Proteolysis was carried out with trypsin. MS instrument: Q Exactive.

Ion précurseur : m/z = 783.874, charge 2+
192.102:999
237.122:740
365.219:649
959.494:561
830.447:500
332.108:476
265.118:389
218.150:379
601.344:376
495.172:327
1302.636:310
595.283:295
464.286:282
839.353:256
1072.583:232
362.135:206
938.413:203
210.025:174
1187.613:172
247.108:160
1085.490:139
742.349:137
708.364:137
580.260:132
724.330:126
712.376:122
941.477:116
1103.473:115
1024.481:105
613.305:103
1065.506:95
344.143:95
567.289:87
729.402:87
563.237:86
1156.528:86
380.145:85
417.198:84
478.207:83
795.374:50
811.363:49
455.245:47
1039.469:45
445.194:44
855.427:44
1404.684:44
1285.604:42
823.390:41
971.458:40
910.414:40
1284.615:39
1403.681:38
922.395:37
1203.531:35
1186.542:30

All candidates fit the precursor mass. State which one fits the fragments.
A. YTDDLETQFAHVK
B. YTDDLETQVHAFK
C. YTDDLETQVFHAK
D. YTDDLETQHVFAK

The peptide is YTDDLETQHVFAK (D).

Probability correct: 99%
Marked peaks: 218.150 [y2 +AK]; 365.219 [y3 +F]; 464.286 [y4 +V]; 601.344 [y5 +H]; 729.402 [y6 +Q]; 830.447 [y7 +T]; 959.494 [y8 +E]; 1072.583 [y9 +L]; 1187.613 [y10 +D]; 1302.636 [y11 +D]; 1403.681 [y12 +T]; 265.118 [b2 +YT]; 380.145 [b3 +D]; 495.172 [b4 +D]; 1103.473 [b9]; 712.376 [y6-NH3]; 941.477 [y8-H2O]; 1284.615 [y11-H2O]; 1285.604 [y11-NH3]; 247.108 [b2-H2O]; 362.135 [b3-H2O]; 237.122 [a2]; 332.108 [int TDD]; 344.143 [int DDL]; 445.194 [int TDDL]; 1404.684 [y12 M+1]